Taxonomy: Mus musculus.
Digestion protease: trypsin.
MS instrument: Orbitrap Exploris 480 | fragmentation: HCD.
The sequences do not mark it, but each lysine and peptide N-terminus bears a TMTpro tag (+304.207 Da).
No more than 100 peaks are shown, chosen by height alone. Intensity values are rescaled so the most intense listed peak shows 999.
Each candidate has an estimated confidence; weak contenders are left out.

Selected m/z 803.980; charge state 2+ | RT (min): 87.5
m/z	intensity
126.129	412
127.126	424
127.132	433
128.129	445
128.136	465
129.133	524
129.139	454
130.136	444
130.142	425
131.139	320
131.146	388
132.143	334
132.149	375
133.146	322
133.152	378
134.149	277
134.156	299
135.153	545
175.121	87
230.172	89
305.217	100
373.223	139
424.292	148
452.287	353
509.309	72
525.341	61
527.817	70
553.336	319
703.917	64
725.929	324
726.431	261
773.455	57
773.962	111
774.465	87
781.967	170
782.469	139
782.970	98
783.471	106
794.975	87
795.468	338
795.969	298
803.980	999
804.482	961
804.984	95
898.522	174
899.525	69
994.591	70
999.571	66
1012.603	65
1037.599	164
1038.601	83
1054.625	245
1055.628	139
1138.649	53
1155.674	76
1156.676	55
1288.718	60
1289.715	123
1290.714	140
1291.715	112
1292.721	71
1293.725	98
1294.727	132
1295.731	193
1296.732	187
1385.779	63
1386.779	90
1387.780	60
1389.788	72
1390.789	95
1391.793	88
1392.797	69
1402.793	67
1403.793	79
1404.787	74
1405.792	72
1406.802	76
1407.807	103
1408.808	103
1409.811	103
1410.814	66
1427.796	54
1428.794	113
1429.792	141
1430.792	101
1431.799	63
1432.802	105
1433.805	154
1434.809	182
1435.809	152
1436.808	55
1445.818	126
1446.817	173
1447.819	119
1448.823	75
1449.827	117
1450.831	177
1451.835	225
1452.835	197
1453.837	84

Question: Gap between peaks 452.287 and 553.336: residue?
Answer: Gap of 101.049 observed, consistent with residue mass 101.048 for threonine (T).

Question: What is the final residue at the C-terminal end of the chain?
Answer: R (arginine).

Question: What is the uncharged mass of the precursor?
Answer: The calculation (m/z − 1.00728) × 2 returns 1605.945 Da.

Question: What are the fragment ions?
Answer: 175.121 y1 | 373.223 y3 | 1054.625 y9 | 527.817 y9++ | 1155.674 y10 | 452.287 b1 | 553.336 b2 | 1037.599 y9-NH3 | 1138.649 y10-NH3 | 424.292 a1 | 525.341 a2 | 794.975 precursor-H2O++ | 795.468 precursor-NH3++ | 803.980 precursor++ | 305.217 whole tag | 126.129 tag reporter | 127.126 tag reporter | 127.132 tag reporter | 128.129 tag reporter | 128.136 tag reporter | 129.133 tag reporter | 129.139 tag reporter | 130.136 tag reporter | 130.142 tag reporter | 131.139 tag reporter | 131.146 tag reporter | 132.143 tag reporter | 132.149 tag reporter | 133.146 tag reporter | 133.152 tag reporter | 134.149 tag reporter | 134.156 tag reporter | 135.153 tag reporter | 795.969 precursor-NH3++ 13C | 804.482 precursor++ 13C | 804.984 precursor++ 13C2 | 1038.601 y9-NH3 13C | 1055.628 y9 13C | 1156.676 y10 13C

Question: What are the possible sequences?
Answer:
#1 FTPPAFIRPTR - secure, 99%

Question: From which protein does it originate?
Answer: PHD finger protein 24 (Phf24, Q80TL4), residues 99 to 109.